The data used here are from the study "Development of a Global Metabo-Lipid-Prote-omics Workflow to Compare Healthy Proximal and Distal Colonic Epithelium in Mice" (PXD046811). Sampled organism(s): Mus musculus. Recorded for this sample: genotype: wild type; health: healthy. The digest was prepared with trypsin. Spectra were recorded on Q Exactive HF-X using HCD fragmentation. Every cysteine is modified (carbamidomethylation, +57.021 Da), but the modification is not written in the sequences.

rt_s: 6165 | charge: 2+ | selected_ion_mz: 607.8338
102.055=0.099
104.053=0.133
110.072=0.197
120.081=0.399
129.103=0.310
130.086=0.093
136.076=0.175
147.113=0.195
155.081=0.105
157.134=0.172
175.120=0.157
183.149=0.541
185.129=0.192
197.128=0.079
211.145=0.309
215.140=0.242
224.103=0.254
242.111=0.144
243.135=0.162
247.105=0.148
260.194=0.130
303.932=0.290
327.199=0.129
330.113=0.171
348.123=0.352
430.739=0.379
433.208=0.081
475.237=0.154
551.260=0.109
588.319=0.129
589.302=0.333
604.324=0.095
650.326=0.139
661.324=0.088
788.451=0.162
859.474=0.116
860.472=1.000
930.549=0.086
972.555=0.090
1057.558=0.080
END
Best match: GSPLPLVSWMK
Confidence in the match: high
Chemical formula: C57H91N13O14S
Calculated monoisotopic mass: 1213.6529 Da
Matched intensity: 34%
Measured neutral mass: 1213.653 Da
Order not fixed by the main ion series: G1-P3, P5-L6, S8-M10
Assignments: y1 (147.113); y4 (551.260); y5 (650.326); y7 (860.472); y7(2+) (430.739); b3 (242.111); y1-H2O (129.103); y1-NH3 (130.086); b3-H2O (224.103); immonium M (104.053)